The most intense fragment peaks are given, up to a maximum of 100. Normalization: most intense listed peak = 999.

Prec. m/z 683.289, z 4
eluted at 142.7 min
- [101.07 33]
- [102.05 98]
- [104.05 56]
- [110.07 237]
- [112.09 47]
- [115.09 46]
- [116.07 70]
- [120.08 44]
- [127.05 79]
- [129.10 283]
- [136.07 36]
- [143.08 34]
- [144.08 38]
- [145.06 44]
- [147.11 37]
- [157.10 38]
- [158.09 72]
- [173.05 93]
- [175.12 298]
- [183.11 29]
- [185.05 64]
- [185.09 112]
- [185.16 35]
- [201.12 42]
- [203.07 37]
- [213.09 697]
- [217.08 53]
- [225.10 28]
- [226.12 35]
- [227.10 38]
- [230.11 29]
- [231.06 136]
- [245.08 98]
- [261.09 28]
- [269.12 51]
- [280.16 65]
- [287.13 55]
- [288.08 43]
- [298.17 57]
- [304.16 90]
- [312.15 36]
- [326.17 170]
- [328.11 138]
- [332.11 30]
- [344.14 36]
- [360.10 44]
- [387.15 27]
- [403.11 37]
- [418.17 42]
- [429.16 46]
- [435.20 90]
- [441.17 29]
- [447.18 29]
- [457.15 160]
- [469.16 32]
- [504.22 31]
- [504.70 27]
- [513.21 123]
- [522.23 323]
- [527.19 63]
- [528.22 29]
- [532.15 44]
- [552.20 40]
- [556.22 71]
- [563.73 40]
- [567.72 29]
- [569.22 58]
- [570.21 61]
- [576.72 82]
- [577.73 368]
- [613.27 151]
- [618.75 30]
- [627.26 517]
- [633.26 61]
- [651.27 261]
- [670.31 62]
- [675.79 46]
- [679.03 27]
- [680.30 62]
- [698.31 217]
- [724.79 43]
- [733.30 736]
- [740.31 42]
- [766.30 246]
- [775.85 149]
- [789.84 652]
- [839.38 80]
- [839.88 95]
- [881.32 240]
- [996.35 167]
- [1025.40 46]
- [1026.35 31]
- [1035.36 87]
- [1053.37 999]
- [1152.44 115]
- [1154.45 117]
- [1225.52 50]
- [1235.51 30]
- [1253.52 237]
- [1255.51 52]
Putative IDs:
* KTDESHPDDEVPDLVGDDDESMER | 0.99
Mods: none
Elemental formula: C109H168N30O50S
Calculated mass: 2729.1246 Da
Explained intensity: 86%
From protein: BMA-CNX-1, isoform a (bma-cnx-1, A0A0H5SQ26)
Position in protein: 526-549
Neutral mass: 2729.127 Da
Stretches of unproven order: K1-H6, P7-D9
Peak assignments: 102.05 [imm. E] | 104.05 [imm. M] | 110.07 [imm. H] | 112.09 [imm. R-NH3] | 129.10 [internal-VG-CO] | 145.06 [internal-GD-CO] | 157.10 [internal-VG] | 158.09 [y1-NH3] | 173.05 [internal-GD] | 175.12 [y1] | 185.09 [internal-PD-CO] | 203.07 [internal-DD-CO] | 213.09 [internal-PD] | 217.08 [internal-TD] | 225.10 [internal-SH] | 231.06 [internal-DD] | 245.08 [internal-DE] | 261.09 [internal-ME] | 287.13 [y2-NH3] | 288.08 [internal-GDD] | 304.16 [y2] | 312.15 [internal-VPD] | 326.17 [internal-EVP] | 328.11 [internal-PDD] | 332.11 [internal-DES] | 344.14 [internal-DEV] | 360.10 [internal-DDE] | 387.15 [internal-VGDD] | 403.11 [internal-GDDD] | 418.17 [y3-NH3] | 435.20 [y3] | 441.17 [y7^2+] | 447.18 [b8-NH3^2+] | 457.15 [internal-PDDE] | 469.16 [internal-DESH] | 504.22 [y4-H2O] | 504.70 [b9-NH3^2+] | 513.21 [b9^2+] | 522.23 [y4] | 527.19 [y9^2+] | 556.22 [internal-PDDEV] | 567.72 [y10-H2O^2+] | 569.22 [b10-NH3^2+] | 576.72 [y10^2+] | 577.73 [b10^2+] | 618.75 [b11-NH3^2+] | 627.26 [b11^2+] | 633.26 [y11^2+] | 651.27 [y5] | 670.31 [a6] | 675.79 [b12^2+] | 679.03 [prec-NH3^4+] | 680.30 [b6-H2O] | 698.31 [b6] | 724.79 [b13-NH3^2+] | 733.30 [b13^2+] | 766.30 [y6] | 789.84 [b14^2+] | 839.38 [b15^2+] | 839.88 [b15^2+ 13C] | 881.32 [y7] | 996.35 [y8] | 1025.40 [b9] | 1035.36 [y9-H2O] | 1053.37 [y9] | 1152.44 [y10] | 1154.45 [b10] | 1235.51 [b11-H2O] | 1253.52 [b11]

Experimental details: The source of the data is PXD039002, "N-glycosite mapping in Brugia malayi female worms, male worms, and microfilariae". This sample is of Brugia malayi origin. Recorded for this sample: material: whole worms; time: adult male; treatment: PNGase F deglycosylation in 18O water; extract: total tryptic peptides (no enrichment). Protease: trypsin. Which instrument? Q Exactive.